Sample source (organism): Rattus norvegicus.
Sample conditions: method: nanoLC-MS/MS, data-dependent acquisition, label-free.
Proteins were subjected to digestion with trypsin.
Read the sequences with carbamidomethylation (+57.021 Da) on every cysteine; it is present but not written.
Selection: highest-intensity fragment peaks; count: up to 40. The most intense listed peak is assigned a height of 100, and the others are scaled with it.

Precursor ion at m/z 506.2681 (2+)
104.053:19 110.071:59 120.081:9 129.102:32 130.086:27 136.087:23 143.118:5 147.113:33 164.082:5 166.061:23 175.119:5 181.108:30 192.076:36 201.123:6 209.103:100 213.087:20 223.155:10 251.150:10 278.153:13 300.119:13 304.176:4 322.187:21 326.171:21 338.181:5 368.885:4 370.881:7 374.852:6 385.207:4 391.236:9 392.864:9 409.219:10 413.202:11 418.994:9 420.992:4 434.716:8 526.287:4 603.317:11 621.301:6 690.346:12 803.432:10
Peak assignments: y1 at 147.11, y2 at 278.15, y3 at 391.24, y5 at 603.32, y6 at 690.35, y7 at 803.43, b2 at 209.10, b3 at 322.19, b4 at 409.22, b6 at 621.30, y1-H2O at 129.10, y1-NH3 at 130.09, b3-H2O at 304.18, a2 at 181.11, LS internal at 201.12, PD internal at 213.09, HL-CO internal at 223.16, HL internal at 251.15, SPD internal at 300.12, PDL internal at 326.17, HLS internal at 338.18, LSPD internal at 413.20, immonium M at 104.05, immonium H at 110.07
Best hit: AHLSPDLMK
Est. probability: 99%
PTMs: none | Elemental formula: C44H74N12O13S | Calculated mass: 1010.5219 Da | Mass error: -0.3 ppm | Matched intensity: 75% | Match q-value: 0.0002 | Neutral mass: 1010.522 Da